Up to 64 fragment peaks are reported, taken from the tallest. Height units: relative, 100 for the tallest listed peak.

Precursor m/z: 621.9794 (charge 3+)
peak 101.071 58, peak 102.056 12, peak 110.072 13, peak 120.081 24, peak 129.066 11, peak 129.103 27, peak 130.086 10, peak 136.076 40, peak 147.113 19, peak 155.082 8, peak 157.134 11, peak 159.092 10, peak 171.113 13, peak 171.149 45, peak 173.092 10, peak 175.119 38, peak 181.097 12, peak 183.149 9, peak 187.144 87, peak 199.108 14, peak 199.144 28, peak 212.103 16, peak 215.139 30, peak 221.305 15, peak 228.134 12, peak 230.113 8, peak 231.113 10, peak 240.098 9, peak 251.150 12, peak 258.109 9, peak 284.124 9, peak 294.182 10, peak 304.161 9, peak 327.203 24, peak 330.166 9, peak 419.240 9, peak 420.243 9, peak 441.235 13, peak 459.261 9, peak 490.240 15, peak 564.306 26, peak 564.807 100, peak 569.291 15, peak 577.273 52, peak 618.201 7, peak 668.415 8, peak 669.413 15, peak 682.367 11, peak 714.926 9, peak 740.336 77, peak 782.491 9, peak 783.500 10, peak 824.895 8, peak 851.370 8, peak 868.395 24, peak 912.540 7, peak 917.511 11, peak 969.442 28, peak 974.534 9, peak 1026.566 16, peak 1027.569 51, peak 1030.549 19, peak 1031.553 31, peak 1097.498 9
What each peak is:
101.071 Imm-Q
102.056 Imm-E
136.076 Imm-Y
159.092 Imm-W
171.149 a2
175.119 y1
199.144 b2
304.161 y2
327.203 b3
441.235 internal PTLE
490.240 y3
569.291 internal PTLEQ
577.273 y4
740.336 y5
851.370 y6-NH3
868.395 y6
969.442 y7
1097.498 y8
Assignment: VVQPTLEQTQYSWER [99%]
Elemental formula: C83H126N22O27; Backbone bonds with an ion: 10 of 14; Protein's organism: Homo sapiens; Measured neutral mass: 1862.916 Da; Residues whose order the peaks leave open: P4-E7

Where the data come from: The sample was sourced from Homo sapiens. Sample details: material: kidney tissue; method: LC-MS/MS, Q Exactive HF. Enzyme used for proteolysis: trypsin. The spectra were recorded with HCD fragmentation.